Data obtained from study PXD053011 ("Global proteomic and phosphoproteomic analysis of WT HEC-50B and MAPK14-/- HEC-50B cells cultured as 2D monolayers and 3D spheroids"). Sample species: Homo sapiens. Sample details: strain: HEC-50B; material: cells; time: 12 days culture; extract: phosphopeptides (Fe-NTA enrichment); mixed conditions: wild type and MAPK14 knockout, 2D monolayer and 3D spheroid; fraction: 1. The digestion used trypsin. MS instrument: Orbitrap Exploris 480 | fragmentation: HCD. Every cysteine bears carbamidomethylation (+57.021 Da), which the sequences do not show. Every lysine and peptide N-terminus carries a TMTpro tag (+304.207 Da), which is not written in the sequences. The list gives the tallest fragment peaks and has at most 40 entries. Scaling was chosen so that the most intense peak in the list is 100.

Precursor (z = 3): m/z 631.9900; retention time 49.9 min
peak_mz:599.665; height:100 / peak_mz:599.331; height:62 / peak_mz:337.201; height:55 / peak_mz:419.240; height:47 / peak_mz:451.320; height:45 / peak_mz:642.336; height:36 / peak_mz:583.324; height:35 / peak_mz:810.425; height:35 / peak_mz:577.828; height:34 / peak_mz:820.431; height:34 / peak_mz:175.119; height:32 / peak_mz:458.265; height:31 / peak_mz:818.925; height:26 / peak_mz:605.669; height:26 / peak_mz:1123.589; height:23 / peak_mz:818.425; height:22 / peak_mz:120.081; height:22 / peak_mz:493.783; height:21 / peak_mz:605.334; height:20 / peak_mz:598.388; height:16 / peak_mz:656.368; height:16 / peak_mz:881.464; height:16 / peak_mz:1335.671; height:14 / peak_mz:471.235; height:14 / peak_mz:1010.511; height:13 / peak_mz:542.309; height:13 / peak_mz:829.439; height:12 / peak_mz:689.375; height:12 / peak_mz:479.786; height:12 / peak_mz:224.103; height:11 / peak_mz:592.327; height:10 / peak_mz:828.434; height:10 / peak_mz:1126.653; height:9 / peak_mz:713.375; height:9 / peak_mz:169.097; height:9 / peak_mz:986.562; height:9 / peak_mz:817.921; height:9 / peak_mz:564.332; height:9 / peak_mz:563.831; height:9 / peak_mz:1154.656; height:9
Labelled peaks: 175.119 is y1, 419.240 is y3, 337.201 is b3^2, 458.265 is b5^2, 986.562 is b6, 493.783 is b6^2, 542.309 is b7^2, 1154.656 is b8, 577.828 is b8^2, 642.336 is y6-H3PO4, 713.375 is y7-H3PO4, 810.425 is y8-H3PO4, 881.464 is y9-H3PO4, 1010.511 is y10-H3PO4, 1123.589 is y11-H3PO4, 1335.671 is y13-H3PO4, 656.368 is b3-NH3, 689.375 is b11-H3PO4^2, 1126.653 is a8, 599.331 is precursor-H3PO4^3, 169.097 is int. AP, 120.081 is imm(F), 599.665 is precursor-H3PO4^3+i
First choice: RPDLEAPAPGS[Phospho]PFR [secure]
Mods: phosphorylation on S11
Elemental formula: C75[13C]7H130N21[15N]2O26P
Monoisotopic mass: 1892.9471 Da
Cleavages seen: 7 of 13
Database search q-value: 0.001
Source protein: Kinesin-like protein KIF13B (KIF13B, Q9NQT8)
Residues: 1634-1647
Measured neutral mass: 1892.948 Da
Peptide ends: one end was not made by the enzyme